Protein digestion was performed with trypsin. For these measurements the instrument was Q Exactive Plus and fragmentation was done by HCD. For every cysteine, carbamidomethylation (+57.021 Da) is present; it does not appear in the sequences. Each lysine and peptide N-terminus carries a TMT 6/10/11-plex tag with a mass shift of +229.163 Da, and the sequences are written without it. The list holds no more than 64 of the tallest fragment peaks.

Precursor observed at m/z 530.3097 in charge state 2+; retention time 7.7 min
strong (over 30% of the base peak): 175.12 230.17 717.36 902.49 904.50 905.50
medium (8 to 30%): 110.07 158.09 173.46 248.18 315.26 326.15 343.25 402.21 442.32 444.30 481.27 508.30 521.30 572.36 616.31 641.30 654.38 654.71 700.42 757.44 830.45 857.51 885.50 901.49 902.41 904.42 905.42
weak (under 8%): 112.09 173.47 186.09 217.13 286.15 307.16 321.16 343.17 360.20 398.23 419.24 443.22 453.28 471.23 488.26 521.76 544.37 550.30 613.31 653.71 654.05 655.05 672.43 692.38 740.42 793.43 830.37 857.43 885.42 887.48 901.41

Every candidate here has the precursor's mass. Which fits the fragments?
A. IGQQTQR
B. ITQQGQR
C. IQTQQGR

B. Count of matched b and y ions: 5 for A, 11 for B and 8 for C.

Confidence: 99%
Labelled peaks:
mz,ion
112.09,imm(R-NH3)
158.09,y1-NH3+
175.12,y1+
230.17,intact tag
286.15,y2-NH3+
315.26,a1+
343.17,y3-NH3+
343.25,b1+
360.20,y3+
444.30,b2+
471.23,y4-NH3+
488.26,y4+
521.30,p-H2O++
544.37,a3+
572.36,b3+
616.31,y5+
672.43,a4+
700.42,b4+
717.36,y6+
740.42,b5-NH3+
757.44,b5+
857.51,a6+
885.50,b6+